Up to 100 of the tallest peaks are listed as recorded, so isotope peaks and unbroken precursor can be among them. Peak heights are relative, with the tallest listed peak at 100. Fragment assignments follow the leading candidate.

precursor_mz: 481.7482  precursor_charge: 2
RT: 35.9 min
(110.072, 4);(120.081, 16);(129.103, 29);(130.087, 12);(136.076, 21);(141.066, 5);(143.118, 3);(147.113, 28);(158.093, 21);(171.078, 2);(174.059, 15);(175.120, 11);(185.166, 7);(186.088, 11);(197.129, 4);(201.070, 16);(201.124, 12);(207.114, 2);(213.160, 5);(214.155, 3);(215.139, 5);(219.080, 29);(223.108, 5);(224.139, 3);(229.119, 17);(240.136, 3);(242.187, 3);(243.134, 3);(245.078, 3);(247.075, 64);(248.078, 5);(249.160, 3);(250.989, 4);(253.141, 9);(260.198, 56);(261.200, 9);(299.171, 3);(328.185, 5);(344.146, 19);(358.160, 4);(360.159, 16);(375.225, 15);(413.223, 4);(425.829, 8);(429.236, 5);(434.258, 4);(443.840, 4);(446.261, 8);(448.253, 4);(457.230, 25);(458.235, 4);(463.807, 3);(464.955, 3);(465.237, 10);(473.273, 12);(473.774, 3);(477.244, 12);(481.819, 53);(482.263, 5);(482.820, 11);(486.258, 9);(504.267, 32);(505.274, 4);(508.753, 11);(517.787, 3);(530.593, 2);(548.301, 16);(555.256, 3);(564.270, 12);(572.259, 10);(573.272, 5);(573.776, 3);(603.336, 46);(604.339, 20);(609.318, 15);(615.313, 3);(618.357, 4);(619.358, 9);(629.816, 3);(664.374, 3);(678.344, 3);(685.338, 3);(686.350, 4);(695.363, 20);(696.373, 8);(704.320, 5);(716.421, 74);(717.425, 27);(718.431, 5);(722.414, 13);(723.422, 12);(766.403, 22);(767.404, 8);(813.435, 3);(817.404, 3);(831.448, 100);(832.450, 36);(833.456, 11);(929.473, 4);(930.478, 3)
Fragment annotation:
| m/z | ion |
|---|---|
| 147.11 | y1 |
| 260.20 | y2 |
| 375.23 | y3 |
| 504.27 | y4 |
| 603.34 | y5 |
| 716.42 | y6 |
| 831.45 | y7 |
| 247.08 | b2 |
| 360.16 | b3 |
| 129.10 | y1-H2O |
| 130.09 | y1-NH3 |
| 242.19 | y2-H2O |
| 486.26 | y4-H2O |
| 813.44 | y7-H2O |
| 219.08 | a2 |
| 185.17 | int LV-CO |
| 201.12 | int DL-CO |
| 213.16 | int LV |
| 229.12 | int DL |
| 245.08 | int EN[Deamidated] |
| 328.19 | int DLV |
| 344.15 | int VEN[Deamidated] |
| 358.16 | int EN[Deamidated]I |
| 457.23 | int DLVE |
| 248.08 | b2 isotope |
| 261.20 | y2 isotope |
| 458.24 | int DLVE isotope |
| 505.27 | y4 isotope |
| 604.34 | y5 isotope |
| 717.43 | y6 isotope |
| 718.43 | y6 2nd isotope |
| 832.45 | y7 isotope |
| 833.46 | y7 2nd isotope |
Candidate peptides:
1. MDLVEN[Deamidated]IK [confident, 99%]
Mods: deamidation on N6 | Formula: C41H71N9O15S | Theoretical neutral mass: 961.4790 Da | Share of listed intensity explained: 58% | Backbone bonds with an ion: 7 of 7 | Organism: Homo sapiens | Measured neutral mass: 961.482 Da | Stretches of unproven order: none

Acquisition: The sample analysed here came from Homo sapiens. Digestion was done with trypsin. The fragmentation method was HCD.